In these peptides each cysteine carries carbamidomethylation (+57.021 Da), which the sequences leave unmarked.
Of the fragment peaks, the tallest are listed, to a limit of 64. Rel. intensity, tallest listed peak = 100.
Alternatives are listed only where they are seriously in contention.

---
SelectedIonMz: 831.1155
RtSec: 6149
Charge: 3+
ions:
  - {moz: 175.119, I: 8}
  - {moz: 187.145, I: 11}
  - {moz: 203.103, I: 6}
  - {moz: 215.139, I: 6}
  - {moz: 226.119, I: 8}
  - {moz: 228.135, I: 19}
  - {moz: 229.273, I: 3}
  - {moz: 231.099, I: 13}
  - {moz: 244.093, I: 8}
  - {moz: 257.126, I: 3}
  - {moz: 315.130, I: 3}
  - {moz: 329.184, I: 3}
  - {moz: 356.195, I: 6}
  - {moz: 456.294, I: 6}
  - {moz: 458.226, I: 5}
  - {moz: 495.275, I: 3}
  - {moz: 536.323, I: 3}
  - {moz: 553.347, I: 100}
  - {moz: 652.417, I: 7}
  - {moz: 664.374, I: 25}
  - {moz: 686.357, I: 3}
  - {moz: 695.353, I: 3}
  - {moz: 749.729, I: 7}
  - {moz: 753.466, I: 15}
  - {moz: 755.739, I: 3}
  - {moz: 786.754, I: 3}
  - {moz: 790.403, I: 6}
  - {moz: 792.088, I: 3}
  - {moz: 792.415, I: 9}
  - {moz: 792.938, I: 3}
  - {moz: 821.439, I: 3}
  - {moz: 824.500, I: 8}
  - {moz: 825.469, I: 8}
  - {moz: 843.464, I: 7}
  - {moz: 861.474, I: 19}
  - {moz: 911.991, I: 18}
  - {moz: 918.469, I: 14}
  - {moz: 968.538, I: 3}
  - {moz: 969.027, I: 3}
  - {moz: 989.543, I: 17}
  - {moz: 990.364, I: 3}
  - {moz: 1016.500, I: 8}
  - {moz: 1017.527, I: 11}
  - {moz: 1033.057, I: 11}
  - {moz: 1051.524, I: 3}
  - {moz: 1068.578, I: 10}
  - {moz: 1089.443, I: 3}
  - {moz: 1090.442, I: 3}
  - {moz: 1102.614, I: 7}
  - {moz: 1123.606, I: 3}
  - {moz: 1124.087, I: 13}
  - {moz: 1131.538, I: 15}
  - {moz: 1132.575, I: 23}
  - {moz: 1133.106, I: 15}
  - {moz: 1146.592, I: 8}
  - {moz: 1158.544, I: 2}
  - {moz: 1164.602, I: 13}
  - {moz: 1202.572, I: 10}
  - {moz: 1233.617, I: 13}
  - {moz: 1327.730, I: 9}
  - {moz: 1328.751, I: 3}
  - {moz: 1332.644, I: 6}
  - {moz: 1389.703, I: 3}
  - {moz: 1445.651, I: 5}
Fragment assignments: [(861.474, "y8"), (989.543, "y9"), (495.275, "y9 2+"), (1102.614, "y10"), (1327.730, "y12"), (664.374, "y12 2+"), (792.938, "y15 2+"), (843.464, "y16 2+"), (911.991, "y17 2+"), (968.538, "y18 2+"), (1033.057, "y19 2+"), (1068.578, "y20 2+"), (228.135, "b2"), (356.195, "b3"), (1051.524, "b10"), (1164.602, "b11"), (1389.703, "b13"), (695.353, "b13 2+"), (1123.606, "y21-H2O 2+"), (1124.087, "y21-NH3 2+"), (1146.592, "b11-H2O"), (686.357, "b13-H2O 2+"), (329.184, "int(IQS)")]
Proposed sequence: VQQAELHTGSLPQIQSTALRGEK
Assignment confidence: 0.99
Lower-ranked matches: none in contention
Molecular formula: C106H179N33O36
Theoretical neutral mass: 2490.3190 Da
Precursor mass error: +2.3 ppm
Explained intensity: 35%
Cleavages seen: 12 of 22
Precursor neutral mass: 2490.325 Da
Stretches of unproven order: V1-Q2, G9-S10, P12-Q13, S16-K23

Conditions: Organism: Mus musculus. Experimental condition: material: primary hepatocytes; genotype: liver-specific Cluh knockout. Proteins were subjected to digestion with trypsin. Acquisition: HCD on Q Exactive.